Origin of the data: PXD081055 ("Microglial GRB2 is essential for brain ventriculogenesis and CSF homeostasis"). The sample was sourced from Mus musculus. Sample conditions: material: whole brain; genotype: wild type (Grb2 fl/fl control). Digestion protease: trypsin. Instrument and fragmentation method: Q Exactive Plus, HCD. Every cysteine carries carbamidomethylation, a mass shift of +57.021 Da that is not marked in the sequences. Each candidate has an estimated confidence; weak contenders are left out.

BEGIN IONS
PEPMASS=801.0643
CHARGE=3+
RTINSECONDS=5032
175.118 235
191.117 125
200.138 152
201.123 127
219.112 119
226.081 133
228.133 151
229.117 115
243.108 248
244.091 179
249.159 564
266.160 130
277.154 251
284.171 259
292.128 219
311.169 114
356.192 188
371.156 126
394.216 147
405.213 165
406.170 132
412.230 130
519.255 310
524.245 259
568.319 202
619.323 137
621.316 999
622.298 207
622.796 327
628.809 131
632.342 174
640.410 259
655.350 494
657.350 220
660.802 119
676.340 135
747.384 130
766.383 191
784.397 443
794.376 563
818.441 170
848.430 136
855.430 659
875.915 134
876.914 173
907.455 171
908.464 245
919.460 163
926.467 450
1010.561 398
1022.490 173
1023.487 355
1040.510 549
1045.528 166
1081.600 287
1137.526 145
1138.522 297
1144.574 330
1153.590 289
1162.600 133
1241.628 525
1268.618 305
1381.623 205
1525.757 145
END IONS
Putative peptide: IYQNIQDGSLDLNAAESGVQHK picked at isotope +1 (confidence 90%)
Monoisotopic mass: 2399.1717 Da | Explained intensity: 52% | Measured neutral mass: 2400.171 Da (M+1 peak) | Residues whose order the peaks leave open: I1-Y2, Q6-D7, G8-L10, G18-V19, H21-K22
Labelled peaks: 855.430: y8 | 249.159: a2 | 1040.510: y10 | 655.350: y6 | 926.467: y9 | 784.397: y7 | 1023.487: y10-NH3 | 519.255: b4 | 1268.618: y12 | 1153.590: y11 | 284.171: y2 | 277.154: b2 | 243.108: int. QN | 908.464: y9-H2O | 292.128: int. YQ | 568.319: y5 | 766.383: y7-H2O | 356.192: int. QNI | 244.091: int. QD | 632.342: b5 | 1022.490: y10-H2O | 405.213: b3 | 200.138: int. NI-CO | 228.133: int. NI | 394.216: y3-H2O | 1525.757: y15 | 875.915: y17-H2O 2+ | 406.170: int. YQN | 266.160: y2-H2O | 412.230: y3 | 201.123: int. SL | 229.117: int. LD